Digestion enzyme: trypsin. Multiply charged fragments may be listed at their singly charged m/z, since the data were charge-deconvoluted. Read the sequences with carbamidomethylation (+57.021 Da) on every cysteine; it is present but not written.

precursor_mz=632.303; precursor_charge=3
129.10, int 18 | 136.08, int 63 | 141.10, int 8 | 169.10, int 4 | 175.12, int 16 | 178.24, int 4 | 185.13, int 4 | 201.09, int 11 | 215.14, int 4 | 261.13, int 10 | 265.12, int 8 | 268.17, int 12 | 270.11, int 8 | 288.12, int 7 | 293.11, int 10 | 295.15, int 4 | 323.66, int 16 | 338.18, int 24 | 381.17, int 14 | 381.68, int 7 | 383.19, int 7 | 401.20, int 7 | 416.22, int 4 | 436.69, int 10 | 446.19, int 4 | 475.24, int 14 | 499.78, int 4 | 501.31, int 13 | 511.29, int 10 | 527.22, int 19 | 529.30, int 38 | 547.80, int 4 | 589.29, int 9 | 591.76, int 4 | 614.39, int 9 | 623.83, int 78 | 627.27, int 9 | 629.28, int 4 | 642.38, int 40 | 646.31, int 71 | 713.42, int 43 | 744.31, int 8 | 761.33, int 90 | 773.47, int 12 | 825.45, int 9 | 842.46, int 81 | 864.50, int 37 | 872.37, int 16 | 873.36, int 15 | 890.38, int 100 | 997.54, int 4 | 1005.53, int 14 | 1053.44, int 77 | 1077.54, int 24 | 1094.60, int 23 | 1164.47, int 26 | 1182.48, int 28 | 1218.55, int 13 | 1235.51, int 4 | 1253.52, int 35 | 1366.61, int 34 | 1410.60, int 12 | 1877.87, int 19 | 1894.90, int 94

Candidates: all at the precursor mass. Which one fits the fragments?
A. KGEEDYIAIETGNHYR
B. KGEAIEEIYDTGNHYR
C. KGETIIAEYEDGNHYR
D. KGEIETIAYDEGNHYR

Best fit: C

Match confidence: firm, 99%
Ions assigned:
imm Y	136.08
b_2-NH3	169.10
y_1	175.12
IA internal	185.13
AE internal	201.09
TI internal	215.14
EY-CO internal	265.12
GET-H2O internal	270.11
GET internal	288.12
EY internal	293.11
y_4++	295.15
y_5++	323.66
y_2	338.18
y_6++	381.17
GETI internal	401.20
b_4	416.22
y_7-H2O++	436.69
y_3	475.24
a_5	501.31
b_5-H2O	511.29
y_8++	527.22
b_5	529.30
y_4	589.29
a_6	614.39
y_10++	627.27
y_5-NH3	629.28
b_6	642.38
y_5	646.31
b_7	713.42
y_6-NH3	744.31
y_6	761.33
b_8-NH3	825.45
b_8	842.46
y_7-H2O	872.37
y_7-NH3	873.36
y_7	890.38
b_9	1005.53
y_8	1053.44
y_9-H2O	1164.47
y_9	1182.48
y_10-H2O	1235.51
y_10	1253.52
y_11	1366.61
prec	1894.90